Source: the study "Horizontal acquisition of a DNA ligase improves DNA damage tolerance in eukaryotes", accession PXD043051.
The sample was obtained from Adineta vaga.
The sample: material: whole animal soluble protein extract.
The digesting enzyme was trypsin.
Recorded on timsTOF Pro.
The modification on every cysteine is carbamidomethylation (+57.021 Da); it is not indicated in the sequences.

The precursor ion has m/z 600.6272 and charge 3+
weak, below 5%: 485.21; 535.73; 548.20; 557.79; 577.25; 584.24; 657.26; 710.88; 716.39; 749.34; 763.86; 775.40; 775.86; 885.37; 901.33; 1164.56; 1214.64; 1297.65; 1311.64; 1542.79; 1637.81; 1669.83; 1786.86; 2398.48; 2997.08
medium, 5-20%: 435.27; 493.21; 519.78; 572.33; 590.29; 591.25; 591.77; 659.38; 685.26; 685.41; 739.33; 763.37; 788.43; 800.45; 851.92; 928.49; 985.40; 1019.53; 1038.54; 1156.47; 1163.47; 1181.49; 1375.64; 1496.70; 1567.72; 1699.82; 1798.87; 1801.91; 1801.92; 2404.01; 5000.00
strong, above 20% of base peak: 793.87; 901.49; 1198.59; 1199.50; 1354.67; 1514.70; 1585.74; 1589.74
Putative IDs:
#1 TIACGVCHTDLHFIR | 99%
PTMs: only the fixed ones
Elemental formula: C77H122N24O22S2
Theoretical neutral mass: 1798.8607 Da
Mass error: -0.5 ppm
Share of listed intensity explained: 43%
Bonds covered: 11 of 14
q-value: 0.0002
Peak assignments:
435.27  y3
519.78  y8++
572.33  y4
685.41  y5
749.34  y12-NH3++
800.45  y6
901.49  y7
1038.54  y8
1198.59  y9
1297.65  y10
1354.67  y11
1496.70  y12-H2O
1514.70  y12
1567.72  y13-H2O
1585.74  y13